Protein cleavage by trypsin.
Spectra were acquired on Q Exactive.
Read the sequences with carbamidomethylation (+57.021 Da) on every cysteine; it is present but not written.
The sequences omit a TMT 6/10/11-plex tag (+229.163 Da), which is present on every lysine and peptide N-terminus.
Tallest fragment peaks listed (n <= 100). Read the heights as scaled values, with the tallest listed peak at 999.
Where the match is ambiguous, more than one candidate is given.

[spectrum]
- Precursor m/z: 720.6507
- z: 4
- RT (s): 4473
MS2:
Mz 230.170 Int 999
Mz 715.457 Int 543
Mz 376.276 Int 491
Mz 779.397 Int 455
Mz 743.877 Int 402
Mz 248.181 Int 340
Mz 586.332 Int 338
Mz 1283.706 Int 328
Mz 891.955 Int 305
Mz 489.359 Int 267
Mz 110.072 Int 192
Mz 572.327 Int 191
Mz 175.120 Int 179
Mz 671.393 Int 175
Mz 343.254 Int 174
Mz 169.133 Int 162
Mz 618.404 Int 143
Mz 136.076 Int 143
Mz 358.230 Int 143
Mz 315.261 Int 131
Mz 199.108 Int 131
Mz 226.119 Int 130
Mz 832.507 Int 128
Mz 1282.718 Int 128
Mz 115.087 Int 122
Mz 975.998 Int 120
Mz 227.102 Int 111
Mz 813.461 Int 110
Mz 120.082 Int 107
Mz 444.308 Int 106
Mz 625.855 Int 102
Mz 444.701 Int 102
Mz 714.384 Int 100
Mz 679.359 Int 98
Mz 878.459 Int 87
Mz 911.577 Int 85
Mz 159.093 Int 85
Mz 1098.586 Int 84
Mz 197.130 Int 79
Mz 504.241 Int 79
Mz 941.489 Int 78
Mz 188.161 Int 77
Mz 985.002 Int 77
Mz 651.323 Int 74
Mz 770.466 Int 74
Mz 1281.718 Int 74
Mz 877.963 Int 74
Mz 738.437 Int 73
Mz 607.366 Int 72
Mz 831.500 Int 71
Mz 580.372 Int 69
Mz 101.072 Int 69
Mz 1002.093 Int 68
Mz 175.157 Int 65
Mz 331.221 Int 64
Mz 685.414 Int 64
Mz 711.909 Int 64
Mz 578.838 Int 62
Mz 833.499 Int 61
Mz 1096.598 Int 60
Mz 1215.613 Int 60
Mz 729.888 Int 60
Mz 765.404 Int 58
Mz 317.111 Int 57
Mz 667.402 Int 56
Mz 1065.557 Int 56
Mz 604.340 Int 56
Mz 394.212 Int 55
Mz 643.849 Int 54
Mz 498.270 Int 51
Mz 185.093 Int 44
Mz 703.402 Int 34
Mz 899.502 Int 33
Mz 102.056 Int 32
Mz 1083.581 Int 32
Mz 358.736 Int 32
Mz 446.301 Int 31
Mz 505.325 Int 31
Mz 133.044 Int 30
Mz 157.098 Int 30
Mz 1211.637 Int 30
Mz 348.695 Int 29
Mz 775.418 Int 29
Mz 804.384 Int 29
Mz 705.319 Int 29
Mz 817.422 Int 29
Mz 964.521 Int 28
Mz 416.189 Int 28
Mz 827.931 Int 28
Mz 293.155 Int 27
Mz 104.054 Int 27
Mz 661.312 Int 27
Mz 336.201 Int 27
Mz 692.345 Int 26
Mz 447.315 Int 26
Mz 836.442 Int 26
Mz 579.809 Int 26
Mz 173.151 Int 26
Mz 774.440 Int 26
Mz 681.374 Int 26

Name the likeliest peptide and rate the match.
SQTDRPPFQAEAPQVSPVPELK, 0.99

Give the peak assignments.
tag ion 230.170
y4 715.457
y1 376.276
b12 2+ 779.397
b11 2+ 743.877
b14 2+ 891.955
y2 489.359
y3 618.404
y4 2+ 358.230
b16-H2O 2+ 975.998
F immonium 120.082
b10 2+ 679.359
y6 911.577
b15 2+ 941.489
b16 2+ 985.002
Q immonium 101.072
E immonium 102.056
b13 2+ 827.931
b8 2+ 579.809

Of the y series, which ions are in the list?
y1, y2, y3, y4 and y6.

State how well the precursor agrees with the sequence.
Theoretical m/z 720.6471; mass error +4.9 ppm.